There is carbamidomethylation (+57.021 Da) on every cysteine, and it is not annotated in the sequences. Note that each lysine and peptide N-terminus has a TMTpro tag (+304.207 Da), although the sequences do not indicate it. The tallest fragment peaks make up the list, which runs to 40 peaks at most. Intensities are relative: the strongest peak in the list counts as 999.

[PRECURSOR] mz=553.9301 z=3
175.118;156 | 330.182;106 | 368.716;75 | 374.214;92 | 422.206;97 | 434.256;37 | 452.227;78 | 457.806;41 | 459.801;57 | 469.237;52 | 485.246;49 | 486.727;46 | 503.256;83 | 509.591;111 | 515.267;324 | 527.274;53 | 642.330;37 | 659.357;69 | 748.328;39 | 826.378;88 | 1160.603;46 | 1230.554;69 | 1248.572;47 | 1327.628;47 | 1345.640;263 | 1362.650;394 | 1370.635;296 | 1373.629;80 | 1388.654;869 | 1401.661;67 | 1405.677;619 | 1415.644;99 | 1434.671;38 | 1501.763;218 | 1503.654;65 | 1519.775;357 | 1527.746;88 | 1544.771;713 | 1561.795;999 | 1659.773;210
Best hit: ERES[Phospho]DREAQR
Assignment confidence: 90%
Monoisotopic mass: 1658.7698 Da; Backbone bonds with an ion: 5 of 9; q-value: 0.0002; Protein's organism: Mus musculus; Residues whose order the peaks leave open: R2-D5, A8-Q9
Peak annotations: 1659.77 is p, 175.12 is y(1), 330.18 is y(5)(2+), 422.21 is y(7)-H3PO4(2+), 374.21 is y(3), 503.26 is y(4), 452.23 is b(5)-H3PO4(2+), 659.36 is y(5), 485.25 is y(4)-H2O, 486.73 is y(8)-H3PO4(2+), 434.26 is b(1), 642.33 is y(5)-NH3

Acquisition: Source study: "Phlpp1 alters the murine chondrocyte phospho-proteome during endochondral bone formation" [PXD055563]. Sample species: Mus musculus. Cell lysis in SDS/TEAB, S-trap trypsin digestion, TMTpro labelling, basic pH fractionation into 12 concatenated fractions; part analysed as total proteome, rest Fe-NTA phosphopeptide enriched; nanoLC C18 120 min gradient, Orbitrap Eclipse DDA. Sample details: material: chondrocytes; extract: phosphopeptide enriched (Fe-NTA); fraction: 09. Protein cleavage by trypsin.